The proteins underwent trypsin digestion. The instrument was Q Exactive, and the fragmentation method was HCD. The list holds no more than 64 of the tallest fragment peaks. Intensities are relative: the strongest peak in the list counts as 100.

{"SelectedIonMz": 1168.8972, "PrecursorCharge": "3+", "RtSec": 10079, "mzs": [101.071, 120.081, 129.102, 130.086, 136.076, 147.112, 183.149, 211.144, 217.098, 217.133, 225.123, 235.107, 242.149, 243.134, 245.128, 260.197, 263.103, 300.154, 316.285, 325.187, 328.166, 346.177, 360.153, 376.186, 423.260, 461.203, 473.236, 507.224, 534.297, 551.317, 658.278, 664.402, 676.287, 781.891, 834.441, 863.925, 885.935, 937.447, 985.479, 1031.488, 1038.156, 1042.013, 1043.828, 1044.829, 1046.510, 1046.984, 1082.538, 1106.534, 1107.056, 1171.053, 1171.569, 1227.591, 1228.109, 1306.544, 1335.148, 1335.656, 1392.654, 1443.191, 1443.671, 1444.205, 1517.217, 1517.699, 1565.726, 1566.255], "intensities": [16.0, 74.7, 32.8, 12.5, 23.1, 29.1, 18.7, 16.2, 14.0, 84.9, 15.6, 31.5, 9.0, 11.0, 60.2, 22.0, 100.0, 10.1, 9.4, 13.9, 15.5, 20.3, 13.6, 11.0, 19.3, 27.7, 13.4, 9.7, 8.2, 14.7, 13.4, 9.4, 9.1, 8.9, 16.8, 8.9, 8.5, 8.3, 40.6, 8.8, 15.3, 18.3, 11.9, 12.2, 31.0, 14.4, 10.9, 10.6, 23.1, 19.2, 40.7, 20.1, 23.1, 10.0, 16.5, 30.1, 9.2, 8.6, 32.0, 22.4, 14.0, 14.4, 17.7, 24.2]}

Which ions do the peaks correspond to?
147.11 (y1), 260.20 (y2), 423.26 (y3), 551.32 (y4), 664.40 (y5), 781.89 (y13^2+), 985.48 (y16^2+), 1042.01 (y17^2+), 1106.53 (y18^2+), 1171.05 (y19^2+), 1227.59 (y20^2+), 1443.19 (y24^2+), 263.10 (b2), 376.19 (b3), 473.24 (b4), 129.10 (y1-H2O), 130.09 (y1-NH3), 534.30 (y4-NH3), 1517.70 (b13-H2O), 235.11 (a2), 676.29 (internal-PFSDTQ), 101.07 (immonium Q), 120.08 (immonium F), 136.08 (immonium Y)

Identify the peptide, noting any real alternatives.
1. FDLPFSDTQLEELPFYRPDENSAEIQYLK (confidence 0.99)

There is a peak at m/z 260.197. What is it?
The annotation at m/z 260.197 is y2, which stands for the last 2 residues (LK), charge 1+.

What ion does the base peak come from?
Ion b2 is the peak at m/z 263.103: the first 2 residues (FD), charge 1+.

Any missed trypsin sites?
The peptide contains none.

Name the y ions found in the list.
y1, y2, y3, y4, y5, y13, y16, y17, y18, y19, y20 and y24.